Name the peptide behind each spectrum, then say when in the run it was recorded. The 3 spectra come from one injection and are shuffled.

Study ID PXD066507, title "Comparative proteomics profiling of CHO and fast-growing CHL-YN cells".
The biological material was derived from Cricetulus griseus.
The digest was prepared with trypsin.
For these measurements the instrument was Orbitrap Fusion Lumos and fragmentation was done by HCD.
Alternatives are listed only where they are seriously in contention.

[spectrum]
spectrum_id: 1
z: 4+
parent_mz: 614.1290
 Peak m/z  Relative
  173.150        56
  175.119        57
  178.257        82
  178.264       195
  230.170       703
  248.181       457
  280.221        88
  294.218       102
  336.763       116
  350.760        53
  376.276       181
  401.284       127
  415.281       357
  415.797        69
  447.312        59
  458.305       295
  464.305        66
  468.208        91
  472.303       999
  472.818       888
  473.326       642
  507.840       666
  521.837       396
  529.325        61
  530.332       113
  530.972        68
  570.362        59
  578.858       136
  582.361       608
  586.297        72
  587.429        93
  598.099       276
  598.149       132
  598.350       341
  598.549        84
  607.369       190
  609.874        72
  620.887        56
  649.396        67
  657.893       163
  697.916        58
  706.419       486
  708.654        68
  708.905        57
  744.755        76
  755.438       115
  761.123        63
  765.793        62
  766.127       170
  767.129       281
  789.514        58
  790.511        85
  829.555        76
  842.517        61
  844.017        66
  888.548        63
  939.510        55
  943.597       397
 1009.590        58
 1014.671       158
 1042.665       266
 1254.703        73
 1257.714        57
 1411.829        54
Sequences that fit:
  (tmt)-K(tmt)IENVPTGPN(deam)NK(tmt)PK(tmt): secure, 98%
Assigned peaks: b4 2+ 472.303; y4 2+ 472.818; intact tag 230.170; y2 473.326; y9 2+ 706.419; b4 943.597; b5 2+ 521.837; b3 2+ 415.281; b5 1042.665; y7 2+ 607.369; y1 376.276; y8 2+ 657.893; a5 1014.671; y6 2+ 578.858; b10 2+ 755.438; y5 2+ 530.332; b1 2+ 294.218; b1 587.429; int. PTGPN(deam) 468.208; b3 829.555; parent-NH3 4+ 609.874; y3 2+ 415.797; b8 2+ 649.396; y4-NH3 2+ 464.305; b6 2+ 570.362; b7 2+ 620.887; y9 1411.829; b2 2+ 350.760
RT: 39.9 min

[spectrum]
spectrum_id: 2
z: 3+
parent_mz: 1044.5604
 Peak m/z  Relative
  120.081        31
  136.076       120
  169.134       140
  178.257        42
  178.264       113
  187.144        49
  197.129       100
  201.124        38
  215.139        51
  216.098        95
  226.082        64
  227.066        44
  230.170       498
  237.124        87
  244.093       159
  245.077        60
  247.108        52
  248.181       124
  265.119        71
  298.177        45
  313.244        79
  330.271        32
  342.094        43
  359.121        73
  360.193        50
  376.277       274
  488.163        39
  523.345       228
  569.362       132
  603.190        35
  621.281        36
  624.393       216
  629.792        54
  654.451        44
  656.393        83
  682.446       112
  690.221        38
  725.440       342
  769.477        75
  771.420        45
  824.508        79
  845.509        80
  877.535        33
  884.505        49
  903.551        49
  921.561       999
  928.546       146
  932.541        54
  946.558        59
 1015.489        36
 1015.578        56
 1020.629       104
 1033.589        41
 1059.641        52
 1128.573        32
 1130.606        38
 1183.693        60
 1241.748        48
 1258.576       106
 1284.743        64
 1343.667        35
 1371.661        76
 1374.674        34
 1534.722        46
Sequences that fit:
  NEDEDSPNK(tmt)LYTLVTYVPVTTFK(tmt): secure, 99%
Assigned peaks: y6 921.561; intact tag 230.170; y4 725.440; y1 376.277; y2 523.345; y3 624.393; b2 244.093; y14-H2O 2+ 928.546; int. VP-CO 169.134; int. PNK(tmt) 569.362; Imm-Y 136.076; int. PNK(tmt)L 682.446; b9 1258.576; y7 1020.629; int. VP 197.129; a2 216.098; int. YT-CO 237.124; int. SPNK(tmt) 656.393; int. PNK(tmt)LY 845.509; y5 824.508; b10 1371.661; b3 359.121; int. YT 265.119; y9 1284.743; b2-H2O 226.082; y8 1183.693; int. ED 245.077; int. PNK(tmt)LYT 946.558; b9 2+ 629.792; int. YT-H2O 247.108; int. TL 215.139; int. YVP 360.193; int. TL-CO 187.144; y6-H2O 903.551; b11 1534.722; int. PVT 298.177; b2-NH3 227.066; b3-NH3 342.094; b4 488.163; int. VT 201.124; b6 690.221; b9-NH3 2+ 621.281; a10 1343.667; b5 603.190; Imm-F 120.081
RT: 73.5 min

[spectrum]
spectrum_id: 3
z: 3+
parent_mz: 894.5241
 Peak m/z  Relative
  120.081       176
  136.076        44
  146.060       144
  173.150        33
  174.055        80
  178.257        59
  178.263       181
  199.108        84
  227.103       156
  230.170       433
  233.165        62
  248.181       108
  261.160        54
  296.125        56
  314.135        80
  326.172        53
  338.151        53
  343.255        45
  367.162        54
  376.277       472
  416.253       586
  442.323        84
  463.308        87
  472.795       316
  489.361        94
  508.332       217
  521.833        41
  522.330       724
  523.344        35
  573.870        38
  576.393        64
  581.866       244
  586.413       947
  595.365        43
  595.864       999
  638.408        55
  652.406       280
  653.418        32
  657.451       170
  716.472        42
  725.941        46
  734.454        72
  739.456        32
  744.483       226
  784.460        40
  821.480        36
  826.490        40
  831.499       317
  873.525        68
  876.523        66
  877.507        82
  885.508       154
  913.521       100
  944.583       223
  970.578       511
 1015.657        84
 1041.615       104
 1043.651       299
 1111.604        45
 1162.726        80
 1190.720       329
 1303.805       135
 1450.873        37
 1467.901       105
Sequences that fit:
  (tmt)-K(tmt)EDLVFIFW(kyn)APESAPLK(tmt): probable, 90%
Assigned peaks: b6 2+ 595.864; y3 586.413; b5 2+ 522.330; b3 2+ 416.253; y7 970.578; y1 376.277; intact tag 230.170; b6 1190.720; b3 831.499; b4 2+ 472.795; b5 1043.651; b7 2+ 652.406; y5 744.483; b4 944.583; Imm-F 120.081; y4 657.451; int. PE 227.103; b7 1303.805; y8 1041.615; y2 489.361; int. PE-CO 199.108; a5 1015.657; int. PES 314.135; a6 1162.726; y6 873.525; int. FI-CO 233.165; int. PES-H2O 296.125; int. FI 261.160; int. FW(kyn) 338.151; b8 2+ 725.941; b2 716.472; b8 1450.873
RT: 77.6 min